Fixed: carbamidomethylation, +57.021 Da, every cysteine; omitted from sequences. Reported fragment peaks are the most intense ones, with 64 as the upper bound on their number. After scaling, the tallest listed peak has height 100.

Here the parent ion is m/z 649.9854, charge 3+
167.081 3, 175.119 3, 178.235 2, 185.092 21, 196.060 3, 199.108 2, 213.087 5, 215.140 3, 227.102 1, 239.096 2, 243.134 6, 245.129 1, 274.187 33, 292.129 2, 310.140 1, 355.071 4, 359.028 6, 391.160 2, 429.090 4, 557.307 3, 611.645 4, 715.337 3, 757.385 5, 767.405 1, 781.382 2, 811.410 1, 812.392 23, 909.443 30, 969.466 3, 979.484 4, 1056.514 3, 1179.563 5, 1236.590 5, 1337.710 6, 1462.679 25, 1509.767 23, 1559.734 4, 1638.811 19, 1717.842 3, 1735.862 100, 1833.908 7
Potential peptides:
1. DPPEGDVIRPDAEPADVR	99%
Modified residues: none
Formula: C82H130N24O31
Theoretical neutral mass: 1946.9334 Da
Error: +0.5 ppm
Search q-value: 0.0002
Protein's organism: Trichoplusia ni
Residues the ladder does not order: G5-D6, V7-R9, P10-D11, A12-E13, P14-A15
Peak annotations:
167.081 3 <?>, 175.119 3 <y1>, 178.235 2 <?>, 185.092 21 <a2>, 196.060 3 <?>, 199.108 2 <internal-PE-CO>, 213.087 5 <b2>, 215.140 3 <?>, 227.102 1 <internal-PE>, 239.096 2 <?>, 243.134 6 <?>, 245.129 1 <?>, 274.187 33 <y2>, 292.129 2 <b3-H2O>, 310.140 1 <b3>, 355.071 4 <?>, 359.028 6 <?>, 391.160 2 <?>, 429.090 4 <?>, 557.307 3 <y5>, 611.645 4 <y17(3+)>, 715.337 3 <?>, 757.385 5 <y7>, 767.405 1 <?>, 781.382 2 <?>, 811.410 1 <?>, 812.392 23 <?>, 909.443 30 <?>, 969.466 3 <y9>, 979.484 4 <b9>, 1056.514 3 <?>, 1179.563 5 <?>, 1236.590 5 <?>, 1337.710 6 <y12>, 1462.679 25 <?>, 1509.767 23 <y14>, 1559.734 4 <b15>, 1638.811 19 <y15>, 1717.842 3 <y16-H2O>, 1735.862 100 <y16>, 1833.908 7 <?>

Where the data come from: Species listed for the study: Spodoptera frugiperda and Trichoplusia ni. Sample details: strain: High Five; material: cells; extract: tryptic peptides, high pH reversed-phase prefractionated; method: MaxQuant Andromeda peak list, HCD FTMS. The sample was digested using trypsin. Fragment peaks have been charge-reduced to 1+ wherever their charge could be determined.